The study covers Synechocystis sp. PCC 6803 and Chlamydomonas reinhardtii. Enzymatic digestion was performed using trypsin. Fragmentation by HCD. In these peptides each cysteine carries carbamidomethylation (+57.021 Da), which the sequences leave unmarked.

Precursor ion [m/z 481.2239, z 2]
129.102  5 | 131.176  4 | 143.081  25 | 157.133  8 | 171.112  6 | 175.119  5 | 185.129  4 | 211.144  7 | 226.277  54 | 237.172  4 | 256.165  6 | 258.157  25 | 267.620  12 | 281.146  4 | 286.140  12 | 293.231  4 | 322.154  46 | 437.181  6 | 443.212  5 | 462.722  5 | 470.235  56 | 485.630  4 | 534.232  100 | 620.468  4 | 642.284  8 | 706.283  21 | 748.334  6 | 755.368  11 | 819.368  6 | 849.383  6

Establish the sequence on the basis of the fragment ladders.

A precursor at m/z 481.2239 with charge 2+ means a neutral mass of 960.433 Da.

In the y series, reading runs from the C-terminus and begins at water plus a proton (19.018):
y1 175.119: +156.101 = R
y2 322.154: +147.035 = M(+15.99)
y3 437.181: +115.027 = perhaps D
y4 534.232: +97.051 = P
y6 706.283: +172.051 = a gap that fits D + G (order open)
y7 819.368: +113.085 = L/I
Mass difference, last y ion to MH+: 142.07 = perhaps A + A

b series, reading in from the N-terminus, initial value a proton (1.007):
b2 143.081: +142.074 = perhaps A + A
b3 256.165: +113.084 = L/I

These steps get as far as [142.074 Da]L[172.051 Da]P[115.027 Da]M[Oxidation]R, leaving the gaps open. L stands for leucine or isoleucine, which have the same mass.

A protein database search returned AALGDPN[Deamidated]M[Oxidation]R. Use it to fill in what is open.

AA weighs 142.074, for the gap of 142.074.
GD weighs 172.048, for the gap of 172.051.
N[Deamidated] weighs 115.027, for the gap of 115.027.
The whole peptide comes to 960.433 Da, against 960.433 measured.

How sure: near certain, 99%
Fragment matches: 143.081 [b2], 157.133 [internal AL-CO], 171.112 [internal LG], 175.119 [y1], 185.129 [internal AL], 256.165 [b3], 258.157 [y2-CH4SO], 267.620 [y4++], 286.140 [internal LGD], 322.154 [y2], 437.181 [y3], 470.235 [y4-CH4SO], 534.232 [y4], 642.284 [y6-CH4SO], 706.283 [y6], 755.368 [y7-CH4SO], 819.368 [y7]